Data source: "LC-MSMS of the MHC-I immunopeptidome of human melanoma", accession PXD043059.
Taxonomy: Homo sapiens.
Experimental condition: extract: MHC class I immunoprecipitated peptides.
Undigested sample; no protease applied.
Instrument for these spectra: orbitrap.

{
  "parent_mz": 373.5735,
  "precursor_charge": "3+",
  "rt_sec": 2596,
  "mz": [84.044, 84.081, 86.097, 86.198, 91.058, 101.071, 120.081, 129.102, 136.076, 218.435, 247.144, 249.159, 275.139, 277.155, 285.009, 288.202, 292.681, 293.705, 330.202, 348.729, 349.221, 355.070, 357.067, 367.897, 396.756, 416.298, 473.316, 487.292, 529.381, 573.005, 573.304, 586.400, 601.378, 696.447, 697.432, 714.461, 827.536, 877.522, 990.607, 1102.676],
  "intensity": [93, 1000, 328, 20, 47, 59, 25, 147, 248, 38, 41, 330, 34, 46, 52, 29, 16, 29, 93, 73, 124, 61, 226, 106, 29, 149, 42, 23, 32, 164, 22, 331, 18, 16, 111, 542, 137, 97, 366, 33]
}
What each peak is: y2 +RL at 288.202, y3 +K at 416.298, y4 +L at 529.381, y5 +G at 586.400, y5^2+ at 293.705, y6 +Q at 714.461, y7 +I at 827.536, y8 +Y at 990.607, y6-NH3 at 697.432, y6-NH3^2+ at 349.221, y8-NH3^2+ at 487.292, b2-NH3 at 275.139, b5-NH3 at 573.304, p-NH3^3+ at 367.897, internal YI-CO at 249.159, internal YI at 277.155, imm(Q-NH3) at 84.044, imm(K-NH3) at 84.081, imm(L/I) at 86.097, imm(Q) at 101.071, imm(Y) at 136.076
Ranking:
1. KYIQGLKRL, 99%
Modifications: none | Molecular formula: C52H91N15O12 | Mass error: +1.3 ppm | Intensity explained: 77% | Cleavages seen: 7 of 8 | Source protein: Pre-mRNA-splicing factor 18 (PRPF18, Q99633) | Taxon: Homo sapiens